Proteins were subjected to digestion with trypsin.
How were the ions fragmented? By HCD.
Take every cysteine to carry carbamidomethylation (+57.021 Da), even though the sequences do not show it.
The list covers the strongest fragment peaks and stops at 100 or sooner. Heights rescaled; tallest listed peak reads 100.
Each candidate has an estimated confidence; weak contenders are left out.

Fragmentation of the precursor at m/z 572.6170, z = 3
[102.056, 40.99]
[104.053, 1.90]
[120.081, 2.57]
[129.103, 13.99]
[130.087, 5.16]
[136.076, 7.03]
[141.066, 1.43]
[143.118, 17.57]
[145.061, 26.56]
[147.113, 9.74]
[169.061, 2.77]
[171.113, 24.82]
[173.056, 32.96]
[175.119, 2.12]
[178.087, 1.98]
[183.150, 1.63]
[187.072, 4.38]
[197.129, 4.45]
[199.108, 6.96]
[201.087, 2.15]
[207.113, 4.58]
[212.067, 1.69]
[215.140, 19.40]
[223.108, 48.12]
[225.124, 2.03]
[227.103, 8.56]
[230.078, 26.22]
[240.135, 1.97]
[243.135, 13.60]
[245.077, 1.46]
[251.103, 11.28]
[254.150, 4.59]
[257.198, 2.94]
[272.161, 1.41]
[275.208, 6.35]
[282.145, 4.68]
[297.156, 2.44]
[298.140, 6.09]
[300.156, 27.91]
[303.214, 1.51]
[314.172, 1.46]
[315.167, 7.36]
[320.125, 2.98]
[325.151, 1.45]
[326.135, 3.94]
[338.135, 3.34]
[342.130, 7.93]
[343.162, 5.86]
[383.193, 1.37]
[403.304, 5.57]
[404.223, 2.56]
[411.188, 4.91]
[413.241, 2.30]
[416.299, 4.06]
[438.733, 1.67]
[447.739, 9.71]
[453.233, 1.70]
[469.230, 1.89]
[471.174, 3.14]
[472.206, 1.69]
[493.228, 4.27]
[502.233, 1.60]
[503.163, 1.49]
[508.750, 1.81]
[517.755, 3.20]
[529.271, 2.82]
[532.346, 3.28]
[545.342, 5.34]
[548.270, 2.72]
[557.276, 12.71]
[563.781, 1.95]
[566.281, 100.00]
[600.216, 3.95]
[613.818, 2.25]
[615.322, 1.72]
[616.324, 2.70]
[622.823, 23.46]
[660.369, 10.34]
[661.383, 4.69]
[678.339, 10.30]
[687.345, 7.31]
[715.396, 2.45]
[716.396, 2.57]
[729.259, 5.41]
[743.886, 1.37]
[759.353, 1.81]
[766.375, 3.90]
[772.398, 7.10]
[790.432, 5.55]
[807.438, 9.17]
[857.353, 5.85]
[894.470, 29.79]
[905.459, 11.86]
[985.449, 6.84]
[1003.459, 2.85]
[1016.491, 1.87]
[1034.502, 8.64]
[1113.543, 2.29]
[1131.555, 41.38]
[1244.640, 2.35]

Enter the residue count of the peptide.
14 residues in total.

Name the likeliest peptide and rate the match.
[Carbamyl]-EGLELPEDEEEKKK
ID confidence: very strong, 99%
Runners-up: none found

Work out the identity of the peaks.
102.06 imm E, 129.10 y1-18, 130.09 y1-17, 143.12 int GL-28, 145.06 a1, 147.11 y1, 171.11 int GL, 173.06 b1, 199.11 int PE-28, 212.07 b2-18, 215.14 int LE-28, 225.12 int LE-18, 227.10 int PE, 230.08 b2, 243.14 int LE, 245.08 int ED, 257.20 y2-18, 275.21 y2, 282.15 int GLE-18, 300.16 int GLE, 315.17 a3, 325.15 b3-18, 342.13 int PED, 343.16 b3, 403.30 y3, 413.24 int GLEL, 453.23 y7^2+, 469.23 int ELPE, 471.17 int PEDE, 472.21 b4, 503.16 int EDEE, 508.75 y8-18^2+, 517.76 y8^2+, 532.35 y4, 557.28 y9-18^2+, 566.28 y9^2+, 600.22 int PEDEE, 613.82 y10-18^2+, 622.82 y10^2+, 661.38 y5, 678.34 y11-18^2+, 687.35 y11^2+, 729.26 int PEDEEE, 743.89 y12^2+, 772.40 y13^2+, 790.43 y6, 905.46 y7, 1016.49 y8-18, 1034.50 y8, 1113.54 y9-18, 1131.56 y9, 1244.64 y10

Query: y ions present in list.
y1, y2, y3, y4, y5, y6, y7, y8, y9, y10, y11, y12 and y13.